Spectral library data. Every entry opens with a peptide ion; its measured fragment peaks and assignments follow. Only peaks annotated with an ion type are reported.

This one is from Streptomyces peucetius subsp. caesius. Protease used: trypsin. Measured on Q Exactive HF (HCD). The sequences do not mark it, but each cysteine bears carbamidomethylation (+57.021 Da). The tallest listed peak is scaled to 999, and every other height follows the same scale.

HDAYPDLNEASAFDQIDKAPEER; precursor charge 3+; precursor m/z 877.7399
```text
213.087  154 (internal PD)
227.104  145 (internal PE)
235.082  87 (b2-H2O+)
244.093  173 (internal NE)
253.094  999 (b2+)
304.162  502 (y2+)
306.120  467 (b3-H2O+)
324.131  670 (b3+)
326.172  141 (internal PDL)
357.176  121 (internal LNE)
365.200  80 (y6++)
412.221  157 (internal DKAP)
440.217  143 (internal PDLN)
459.198  416 (a4+)
487.194  648 (b4+)
530.258  938 (y4+)
569.260  136 (internal PDLNE)
601.296  517 (y5+)
699.272  204 (b6+)
729.389  511 (y6+)
812.362  218 (b7+)
844.416  539 (y7+)
926.396  134 (b8+)
957.501  227 (y8+)
1055.449  98 (b9+)
1068.536  94 (y9-NH3+)
1073.012  290 (y19++)
1085.564  228 (y9+)
1126.484  93 (b10+)
1190.063  77 (y21++)
1200.593  267 (y10+)
1284.562  87 (b12+)
1347.653  251 (y11+)
1418.696  176 (y12+)
1505.732  253 (y13+)
1576.759  134 (y14+)
```
Posterior probability: 99%